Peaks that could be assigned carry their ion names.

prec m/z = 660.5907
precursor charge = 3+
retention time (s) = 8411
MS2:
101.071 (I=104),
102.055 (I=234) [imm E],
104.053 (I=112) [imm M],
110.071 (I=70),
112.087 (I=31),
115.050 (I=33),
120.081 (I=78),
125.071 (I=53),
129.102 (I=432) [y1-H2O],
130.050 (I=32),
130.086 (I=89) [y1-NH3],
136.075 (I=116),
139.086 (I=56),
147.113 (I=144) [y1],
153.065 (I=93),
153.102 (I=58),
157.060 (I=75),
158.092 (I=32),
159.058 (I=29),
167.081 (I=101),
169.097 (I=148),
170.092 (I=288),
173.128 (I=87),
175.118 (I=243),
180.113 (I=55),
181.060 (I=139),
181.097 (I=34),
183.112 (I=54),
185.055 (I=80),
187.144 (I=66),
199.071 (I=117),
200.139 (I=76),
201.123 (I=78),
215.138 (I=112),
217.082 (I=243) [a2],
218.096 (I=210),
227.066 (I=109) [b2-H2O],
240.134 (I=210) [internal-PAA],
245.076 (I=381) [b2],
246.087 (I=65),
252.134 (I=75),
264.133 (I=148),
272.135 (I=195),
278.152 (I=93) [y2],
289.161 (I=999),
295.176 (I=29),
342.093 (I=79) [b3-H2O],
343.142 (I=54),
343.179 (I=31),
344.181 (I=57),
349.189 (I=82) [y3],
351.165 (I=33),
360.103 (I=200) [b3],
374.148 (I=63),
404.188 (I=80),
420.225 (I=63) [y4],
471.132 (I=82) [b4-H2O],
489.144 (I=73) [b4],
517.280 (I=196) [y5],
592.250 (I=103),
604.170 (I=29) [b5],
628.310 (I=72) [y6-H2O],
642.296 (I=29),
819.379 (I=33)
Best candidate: DEDEDEDEDEIEPAAMK (confident)
Calculated monoisotopic mass: 1978.7473 Da; Source protein: Nucleolin (NCL, P19338); Protein's organism: Homo sapiens; Precursor neutral mass: 1978.750 Da

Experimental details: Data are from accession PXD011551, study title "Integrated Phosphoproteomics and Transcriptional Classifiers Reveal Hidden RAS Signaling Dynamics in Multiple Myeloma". Derived from Homo sapiens. Sample details: health: multiple myeloma; strain: MM.1S; extract: phosphopeptide enrichment (Fe3+-IMAC). Peptides were produced with trypsin as the protease. Recorded with HCD fragmentation (instrument: Q Exactive Plus).